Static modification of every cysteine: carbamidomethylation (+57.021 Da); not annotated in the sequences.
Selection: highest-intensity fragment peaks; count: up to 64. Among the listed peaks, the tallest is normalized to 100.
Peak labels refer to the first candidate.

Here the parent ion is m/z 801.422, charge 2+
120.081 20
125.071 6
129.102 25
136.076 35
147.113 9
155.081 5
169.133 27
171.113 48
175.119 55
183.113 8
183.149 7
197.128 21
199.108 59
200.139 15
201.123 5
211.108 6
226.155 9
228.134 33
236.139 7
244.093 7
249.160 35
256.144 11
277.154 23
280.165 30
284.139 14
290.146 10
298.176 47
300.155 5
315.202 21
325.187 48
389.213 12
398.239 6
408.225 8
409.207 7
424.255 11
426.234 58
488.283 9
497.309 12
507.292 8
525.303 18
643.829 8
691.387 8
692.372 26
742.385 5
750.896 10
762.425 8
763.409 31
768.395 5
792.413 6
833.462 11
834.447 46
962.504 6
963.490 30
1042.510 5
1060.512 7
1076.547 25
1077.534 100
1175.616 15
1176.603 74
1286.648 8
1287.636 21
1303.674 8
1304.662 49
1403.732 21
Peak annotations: 175.119 y1 +R, 290.146 y2 +N(deam), 389.213 y3 +V, 488.283 y4 +V, 692.372 y6 +GF, 763.409 y7 +A, 834.447 y8 +A, 963.490 y9 +E, 1077.534 y10 +N, 1176.603 y11 +V, 1304.662 y12 +Q, 1403.732 y13 +V, 750.896 y14(2+) +P, 199.108 b2 +TP, 298.176 b3 +V, 426.234 b4 +Q, 525.303 b5 +V, 768.395 b7 +NE, 1060.512 y10-NH3, 1286.648 y12-H2O, 1287.636 y12-NH3, 643.829 y12-H2O(2+), 742.385 y14-NH3(2+), 280.165 b3-H2O, 408.225 b4-H2O, 409.207 b4-NH3, 507.292 b5-H2O, 171.113 a2, 398.239 a4, 497.309 a5, 792.413 prec-H2O(2+), 169.133 internal PV-CO, 197.128 internal PV, 200.139 internal VQ-CO, 228.134 internal VQ, 244.093 internal NE, 325.187 internal PVQ, 424.255 internal PVQV, 120.081 imm(F)
Call: TPVQVNEAAGFVVN(deam)R
ID confidence: very strong
Monoisotopic mass: 1600.8209 Da
Measured neutral mass: 1600.829 Da

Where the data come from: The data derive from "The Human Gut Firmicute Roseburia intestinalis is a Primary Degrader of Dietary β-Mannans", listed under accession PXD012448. Sample origin: Roseburia intestinalis L1-82. Conditions of this sample: strain: L1-82; genome: PRJNA30005; medium: YCFA with 0.5% glucose; time: mid-exponential phase. The proteins were cleaved with trypsin. For these measurements the instrument was Q Exactive and fragmentation was done by HCD.